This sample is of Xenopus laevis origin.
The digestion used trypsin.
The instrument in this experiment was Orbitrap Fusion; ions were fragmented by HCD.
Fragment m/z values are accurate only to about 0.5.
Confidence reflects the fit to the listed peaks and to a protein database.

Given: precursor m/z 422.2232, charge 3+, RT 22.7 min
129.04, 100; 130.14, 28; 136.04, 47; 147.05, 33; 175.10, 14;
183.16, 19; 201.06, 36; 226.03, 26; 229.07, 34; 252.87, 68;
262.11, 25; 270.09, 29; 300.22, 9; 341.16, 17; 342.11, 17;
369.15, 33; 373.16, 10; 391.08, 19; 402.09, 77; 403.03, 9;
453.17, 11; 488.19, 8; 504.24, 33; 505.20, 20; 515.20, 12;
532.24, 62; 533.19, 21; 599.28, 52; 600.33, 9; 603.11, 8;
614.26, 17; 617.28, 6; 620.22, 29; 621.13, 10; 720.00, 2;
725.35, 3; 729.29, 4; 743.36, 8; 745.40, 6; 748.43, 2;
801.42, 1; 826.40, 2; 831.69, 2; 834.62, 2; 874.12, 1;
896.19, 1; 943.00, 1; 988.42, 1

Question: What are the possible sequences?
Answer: IRVYIDNEDK - confident, 99%

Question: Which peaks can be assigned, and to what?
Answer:
- y1-H2O, 129.04
- imm(Y), 136.04
- y1, 147.05
- y2, 262.11
- b2, 270.09
- a3, 341.16
- b3, 369.15
- y3-H2O, 373.16
- y3, 391.08
- y4-NH3, 488.19
- a4, 504.24
- y4, 505.20
- b4-NH3, 515.20
- b4, 532.24
- b4 13C, 533.19
- y5-NH3, 603.11
- y5, 620.22
- y5 13C, 621.13
- b6-NH3, 743.36

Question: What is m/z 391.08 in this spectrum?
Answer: Peak m/z 391.08 -> y3: the last 3 residues (EDK), charge 1+.

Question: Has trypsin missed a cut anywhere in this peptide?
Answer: Missed sites: 1, after R2.

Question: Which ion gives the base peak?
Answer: Assignment for m/z 129.04: y1-H2O, i.e. the last residue (K), charge 1+ after loss of water.

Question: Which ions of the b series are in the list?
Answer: b2, b3 and b4.